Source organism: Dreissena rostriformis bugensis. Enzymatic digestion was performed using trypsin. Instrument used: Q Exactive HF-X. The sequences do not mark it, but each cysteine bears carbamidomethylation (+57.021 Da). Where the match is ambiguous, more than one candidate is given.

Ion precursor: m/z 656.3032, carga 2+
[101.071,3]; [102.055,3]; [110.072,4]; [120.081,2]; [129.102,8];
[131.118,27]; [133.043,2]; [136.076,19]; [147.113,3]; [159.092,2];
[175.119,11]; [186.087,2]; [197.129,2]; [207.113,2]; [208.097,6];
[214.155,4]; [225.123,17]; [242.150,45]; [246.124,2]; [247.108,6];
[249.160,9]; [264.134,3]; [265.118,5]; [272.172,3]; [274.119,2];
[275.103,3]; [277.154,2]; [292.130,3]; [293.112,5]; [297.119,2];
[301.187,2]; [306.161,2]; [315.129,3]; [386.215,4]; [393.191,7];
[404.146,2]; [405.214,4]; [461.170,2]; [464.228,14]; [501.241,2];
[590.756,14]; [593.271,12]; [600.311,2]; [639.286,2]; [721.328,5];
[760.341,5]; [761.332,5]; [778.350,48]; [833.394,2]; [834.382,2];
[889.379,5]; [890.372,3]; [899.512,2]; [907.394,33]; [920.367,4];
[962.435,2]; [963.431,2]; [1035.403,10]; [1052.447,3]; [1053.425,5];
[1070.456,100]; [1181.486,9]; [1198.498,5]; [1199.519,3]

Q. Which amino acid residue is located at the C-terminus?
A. That is arginine (R).

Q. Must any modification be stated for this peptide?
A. No modifications to list.

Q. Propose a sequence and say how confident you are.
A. {"IQYEGQEASMR": "99%"}

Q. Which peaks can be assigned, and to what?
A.
ion	m/z
immonium Q	101.07
immonium E	102.06
immonium Y	136.08
y1	175.12
int. GQ	186.09
a2	214.16
b2-NH3	225.12
b2	242.15
int. QY-CO	264.13
int. YE-CO	265.12
int. YE-H2O	275.10
int. QY	292.13
int. YE	293.11
int. EGQ-H2O	297.12
y2	306.16
int. EGQ	315.13
y3	393.19
b3	405.21
y4	464.23
y10-H2O(2+)	590.76
y5	593.27
y6	721.33
y7-H2O	760.34
y7-NH3	761.33
y7	778.35
y8-H2O	889.38
y8-NH3	890.37
y8	907.39
y9-H2O	1052.45
y9-NH3	1053.43
y9	1070.46
y10-NH3	1181.49

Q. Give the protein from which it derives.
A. Paramyosin (DPMN_112278, A0A9D4QQI0, Dreissena polymorpha), residues 105 to 115.

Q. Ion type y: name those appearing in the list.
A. y1, y2, y3, y4, y5, y6, y7, y8 and y9.

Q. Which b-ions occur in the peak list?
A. b2 and b3.